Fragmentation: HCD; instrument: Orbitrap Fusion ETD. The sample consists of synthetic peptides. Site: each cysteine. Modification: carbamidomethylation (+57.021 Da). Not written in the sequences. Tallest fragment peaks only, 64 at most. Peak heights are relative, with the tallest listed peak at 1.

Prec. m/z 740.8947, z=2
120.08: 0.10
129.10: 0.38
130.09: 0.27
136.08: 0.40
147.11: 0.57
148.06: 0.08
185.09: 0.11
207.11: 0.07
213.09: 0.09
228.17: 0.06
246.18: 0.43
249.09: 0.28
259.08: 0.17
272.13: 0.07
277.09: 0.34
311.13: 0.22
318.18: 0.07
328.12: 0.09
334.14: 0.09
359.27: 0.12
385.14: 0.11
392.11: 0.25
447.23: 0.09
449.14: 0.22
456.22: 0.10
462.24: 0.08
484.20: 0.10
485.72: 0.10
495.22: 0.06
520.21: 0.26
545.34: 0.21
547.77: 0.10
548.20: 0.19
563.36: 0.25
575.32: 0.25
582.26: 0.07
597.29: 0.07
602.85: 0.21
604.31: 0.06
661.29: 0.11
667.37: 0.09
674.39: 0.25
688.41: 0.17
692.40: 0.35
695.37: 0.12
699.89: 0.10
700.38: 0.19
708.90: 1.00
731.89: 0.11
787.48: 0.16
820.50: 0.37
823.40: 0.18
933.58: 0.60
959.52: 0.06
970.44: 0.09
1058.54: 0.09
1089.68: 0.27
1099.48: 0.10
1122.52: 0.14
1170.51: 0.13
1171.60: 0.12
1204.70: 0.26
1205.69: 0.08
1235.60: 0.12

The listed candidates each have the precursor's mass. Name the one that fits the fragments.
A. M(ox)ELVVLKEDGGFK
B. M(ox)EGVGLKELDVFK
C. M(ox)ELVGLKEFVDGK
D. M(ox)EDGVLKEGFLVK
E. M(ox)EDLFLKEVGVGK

Candidate D. Matched b and y ions: 6 for A, 5 for B, 5 for C, 19 for D and 9 for E.

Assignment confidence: near certain
Peak labels: p-CH4SO^2 708.90, y8 933.58, y1 147.11, y2 246.18, y1-H2O 129.10, y7 820.50, y6 692.40, b2 277.09, a2 249.09, y10 1089.68, y1-NH3 130.09, y11 1204.70, a5 520.21, y5 563.36, b3 392.11, y6-H2O 674.39, b4 449.14, y10^2 545.34, y11^2 602.85, b5 548.20, b2-H2O 259.08, b10 1122.52, y3 359.27, b11 1235.60, b11-CH4SO 1171.60, p-H2O^2 731.89, b4-CH4SO 385.14, b6 661.29, b5-CH4SO 484.20, immonium F 120.08, EGFL internal 447.23, b2-CH4SO 213.09, y12^2 667.37, b3-CH4SO 328.12, EGF internal 334.14, KEGF internal 462.24, y11 iso1 1205.69, DGV internal 272.13, b6-CH4SO 597.29, GFL internal 318.18, y2-H2O 228.17